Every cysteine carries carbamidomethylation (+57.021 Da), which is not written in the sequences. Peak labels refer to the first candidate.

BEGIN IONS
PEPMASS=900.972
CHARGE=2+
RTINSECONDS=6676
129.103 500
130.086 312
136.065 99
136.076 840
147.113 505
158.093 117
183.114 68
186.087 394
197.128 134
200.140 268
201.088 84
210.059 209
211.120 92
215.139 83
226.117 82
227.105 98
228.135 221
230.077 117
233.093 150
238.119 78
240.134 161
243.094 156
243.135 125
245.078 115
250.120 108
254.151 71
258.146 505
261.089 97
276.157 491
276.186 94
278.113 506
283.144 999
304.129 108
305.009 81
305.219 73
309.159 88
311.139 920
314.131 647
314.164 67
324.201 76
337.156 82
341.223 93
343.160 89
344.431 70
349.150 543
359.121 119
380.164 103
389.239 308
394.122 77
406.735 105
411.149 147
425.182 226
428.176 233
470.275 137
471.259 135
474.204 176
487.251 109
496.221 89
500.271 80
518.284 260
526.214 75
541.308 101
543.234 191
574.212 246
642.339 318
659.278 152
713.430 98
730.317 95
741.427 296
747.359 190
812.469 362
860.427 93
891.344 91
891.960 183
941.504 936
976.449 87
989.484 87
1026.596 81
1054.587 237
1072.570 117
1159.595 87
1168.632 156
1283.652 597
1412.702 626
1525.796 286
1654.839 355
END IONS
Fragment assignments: 147.113 y(1) +K | 276.157 y(2) +E | 389.239 y(3) +L | 518.284 y(4) +E | 747.359 y(6) +ND | 860.427 y(7) +I | 989.484 y(8) +E | 1159.595 y(10) +VA | 341.223 b(3) +ARL | 470.275 b(4) +E | 541.308 b(5) +A | 741.427 b(7) +TV | 812.469 b(8) +A | 406.735 b(8)++ | 941.504 b(9) +E | 471.259 b(9)++ | 1054.587 b(10) +I | 1168.632 b(11) +N | 1283.652 b(12) +D | 642.339 b(12)++ | 1412.702 b(13) +E | 1525.796 b(14) +L | 1654.839 b(15) +E | 129.103 y(1)-H2O | 130.086 y(1)-NH3 | 258.146 y(2)-H2O | 500.271 y(4)-H2O | 730.317 y(6)-NH3 | 211.120 b(2)-NH3 | 324.201 b(3)-NH3 | 713.430 a(7) | 1026.596 a(10) | 891.960 prec-H2O++ | 200.140 int. IN-CO | 201.088 int. EA | 215.139 int. LE-CO | 228.135 int. IN | 230.077 int. ND | 243.135 int. LE | 245.078 int. DE | 343.160 int. IND | 359.121 int. NDE
Best match: ARLEATVAEINDELEK (0.99)
Formula: C76H129N21O29 | Calculated monoisotopic mass: 1799.9265 Da | Share of listed intensity explained: 52% | Bond coverage: 13 of 15 | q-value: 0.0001 | Source protein: Non-muscle myosin heavy chain II (nmy-2, Q22869) | Position in protein: 1040-1055 | Taxon: Caenorhabditis elegans | Observed mass: 1799.929 Da | Stretches of unproven order: A1-L3

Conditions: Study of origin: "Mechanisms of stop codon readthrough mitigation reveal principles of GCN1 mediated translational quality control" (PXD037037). Organisms in this study: Caenorhabditis elegans and Homo sapiens. For digestion, trypsin was used. For these measurements the instrument was Q Exactive HF and fragmentation was done by HCD.